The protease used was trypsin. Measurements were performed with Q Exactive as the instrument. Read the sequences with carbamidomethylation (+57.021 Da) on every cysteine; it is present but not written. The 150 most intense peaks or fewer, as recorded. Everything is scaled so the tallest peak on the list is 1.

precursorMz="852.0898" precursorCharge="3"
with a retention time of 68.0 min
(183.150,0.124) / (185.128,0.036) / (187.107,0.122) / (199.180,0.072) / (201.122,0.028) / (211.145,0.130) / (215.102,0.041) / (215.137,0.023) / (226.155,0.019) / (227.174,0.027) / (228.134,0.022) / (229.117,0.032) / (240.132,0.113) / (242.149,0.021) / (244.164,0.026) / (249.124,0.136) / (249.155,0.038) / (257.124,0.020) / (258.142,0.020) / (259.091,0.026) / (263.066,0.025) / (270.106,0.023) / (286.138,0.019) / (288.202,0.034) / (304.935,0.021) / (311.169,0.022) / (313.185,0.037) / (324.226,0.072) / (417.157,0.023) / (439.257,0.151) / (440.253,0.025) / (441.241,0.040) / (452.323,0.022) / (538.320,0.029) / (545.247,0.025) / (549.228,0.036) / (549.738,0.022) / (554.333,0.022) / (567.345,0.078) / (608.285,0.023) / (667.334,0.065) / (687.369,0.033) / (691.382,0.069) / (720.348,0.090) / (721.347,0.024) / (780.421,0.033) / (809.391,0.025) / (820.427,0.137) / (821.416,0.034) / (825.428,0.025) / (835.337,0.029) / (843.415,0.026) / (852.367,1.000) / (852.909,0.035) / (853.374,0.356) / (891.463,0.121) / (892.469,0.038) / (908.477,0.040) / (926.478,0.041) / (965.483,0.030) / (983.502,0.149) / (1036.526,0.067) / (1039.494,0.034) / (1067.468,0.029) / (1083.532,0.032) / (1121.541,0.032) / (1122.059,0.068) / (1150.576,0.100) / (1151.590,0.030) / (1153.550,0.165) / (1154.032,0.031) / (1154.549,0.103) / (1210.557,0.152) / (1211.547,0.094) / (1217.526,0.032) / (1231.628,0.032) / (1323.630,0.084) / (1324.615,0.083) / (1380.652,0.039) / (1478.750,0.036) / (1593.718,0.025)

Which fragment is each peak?
mz,ion
249.124,y2
687.369,y6
1231.628,y11
1121.541,y20 2+
185.128,b2
313.185,b3
441.241,b4
554.333,b5
691.382,b6
820.427,b7
891.463,b8
1153.550,b10
1210.557,b11
1323.630,b12
1380.652,b13
1039.494,b19 2+
1593.718,b15-NH3
228.134,int GLG
286.138,int DGL
324.226,int PII
417.157,int GTEE
452.323,int KPII
538.320,int PIIDV
892.469,b8 M+1
1154.549,b10 M+1

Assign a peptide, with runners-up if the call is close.
LAQQLHEAM[Oxidation]DGLGTEEKPIIDVM 99%